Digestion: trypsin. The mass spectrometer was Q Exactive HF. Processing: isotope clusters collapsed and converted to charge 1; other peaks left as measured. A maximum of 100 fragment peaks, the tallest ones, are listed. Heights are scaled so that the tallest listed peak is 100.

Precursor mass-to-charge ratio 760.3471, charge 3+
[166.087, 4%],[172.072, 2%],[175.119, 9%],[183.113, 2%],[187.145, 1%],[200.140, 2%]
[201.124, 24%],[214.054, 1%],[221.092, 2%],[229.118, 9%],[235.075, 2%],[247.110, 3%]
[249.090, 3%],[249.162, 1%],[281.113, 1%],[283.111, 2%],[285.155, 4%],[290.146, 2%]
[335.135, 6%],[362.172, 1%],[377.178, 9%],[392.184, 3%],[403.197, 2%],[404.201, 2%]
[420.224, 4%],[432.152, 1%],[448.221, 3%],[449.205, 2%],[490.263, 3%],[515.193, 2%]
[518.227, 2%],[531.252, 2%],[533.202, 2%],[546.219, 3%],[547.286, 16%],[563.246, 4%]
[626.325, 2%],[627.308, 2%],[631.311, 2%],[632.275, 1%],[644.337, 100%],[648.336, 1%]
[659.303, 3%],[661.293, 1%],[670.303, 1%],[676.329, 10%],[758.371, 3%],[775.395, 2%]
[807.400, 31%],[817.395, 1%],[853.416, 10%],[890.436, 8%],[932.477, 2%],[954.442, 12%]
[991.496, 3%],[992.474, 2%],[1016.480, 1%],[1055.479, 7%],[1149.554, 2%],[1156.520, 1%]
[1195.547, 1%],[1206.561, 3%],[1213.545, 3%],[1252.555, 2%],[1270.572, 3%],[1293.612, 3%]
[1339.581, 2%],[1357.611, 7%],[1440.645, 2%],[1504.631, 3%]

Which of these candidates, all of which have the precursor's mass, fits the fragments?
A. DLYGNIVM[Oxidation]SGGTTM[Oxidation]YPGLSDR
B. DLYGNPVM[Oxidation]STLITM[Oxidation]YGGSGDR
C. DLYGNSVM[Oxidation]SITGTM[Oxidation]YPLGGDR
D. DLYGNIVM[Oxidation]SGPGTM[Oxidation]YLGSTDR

A. Matched b and y ions per candidate: 21 for A, 6 for B, 6 for C and 13 for D.

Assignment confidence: firm, 99%
Assigned peaks: y1 (175.119); y2 (290.146); y3 (377.178); y4 (490.263); y5 (547.286); y6 (644.337); y7 (807.400); y7^2+ (404.201); y8 (954.442); y9 (1055.479); y10 (1156.520); y11 (1213.545); y12 (1270.572); y13 (1357.611); y14 (1504.631); b2 (229.118); b3 (392.184); b4 (449.205); b5 (563.246); b6 (676.329); b7 (775.395); y6-H2O (626.325); y6-NH3 (627.308); y8-CH4SO (890.436); y11-CH4SO (1149.554); y11-H2O (1195.547); y12-H2O (1252.555); y13-CH4SO (1293.612); y13-H2O (1339.581); y13-H2O^2+ (670.303); y14-CH4SO (1440.645); b5-NH3 (546.219); b6-NH3 (659.303); b7-NH3 (758.371); b12-H2O (1206.561); a2 (201.124); a6 (648.336); internal-GN (172.072); internal-YG (221.092); internal-M[Oxidation]S (235.075); internal-VM[Oxidation] (247.110); internal-TM[Oxidation] (249.090); internal-GNI (285.155); internal-YGN (335.135); internal-LYGN (448.221)